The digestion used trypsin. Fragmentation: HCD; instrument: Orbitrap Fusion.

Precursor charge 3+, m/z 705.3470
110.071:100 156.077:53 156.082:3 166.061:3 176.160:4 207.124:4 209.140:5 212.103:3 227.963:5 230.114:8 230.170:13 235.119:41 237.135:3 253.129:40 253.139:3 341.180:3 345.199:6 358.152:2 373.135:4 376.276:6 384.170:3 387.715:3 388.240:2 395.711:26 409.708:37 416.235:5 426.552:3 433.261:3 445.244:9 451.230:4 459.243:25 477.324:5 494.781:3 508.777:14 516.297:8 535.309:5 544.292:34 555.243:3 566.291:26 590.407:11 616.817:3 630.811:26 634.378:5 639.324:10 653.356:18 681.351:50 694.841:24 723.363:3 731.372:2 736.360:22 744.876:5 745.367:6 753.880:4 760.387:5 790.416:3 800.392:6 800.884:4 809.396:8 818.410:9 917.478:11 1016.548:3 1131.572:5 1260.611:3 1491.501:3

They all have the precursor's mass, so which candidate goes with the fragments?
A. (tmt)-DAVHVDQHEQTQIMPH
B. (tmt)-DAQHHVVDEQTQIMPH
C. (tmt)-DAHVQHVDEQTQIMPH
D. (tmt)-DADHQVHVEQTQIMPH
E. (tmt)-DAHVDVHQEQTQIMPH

The answer is (tmt)-DAQHHVVDEQTQIMPH, option B. b and y ions matched to peaks: 12 for A, 21 for B, 16 for C, 12 for D and 12 for E.

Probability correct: 99%
Peak identities:
- 156.077: y1
- 253.129: y2
- 384.170: y3
- 345.199: b1
- 416.235: b2
- 544.292: b3
- 681.351: b4
- 341.180: b4 2+
- 818.410: b5
- 409.708: b5 2+
- 917.478: b6
- 459.243: b6 2+
- 1016.548: b7
- 508.777: b7 2+
- 1131.572: b8
- 566.291: b8 2+
- 1260.611: b9
- 630.811: b9 2+
- 694.841: b10 2+
- 745.367: b11 2+
- 809.396: b12 2+
- 235.119: y2-H2O
- 800.392: b5-H2O
- 736.360: b11-H2O 2+
- 800.884: b12-NH3 2+
- 388.240: a2
- 516.297: a3
- 653.356: a4
- 790.416: a5
- 209.140: internal HV-CO
- 212.103: internal QT-H2O
- 230.114: internal QT
- 237.135: internal HV
- 373.135: internal DEQ
- 451.230: internal HVVD
- 110.071: imm. H
- 230.170: whole tag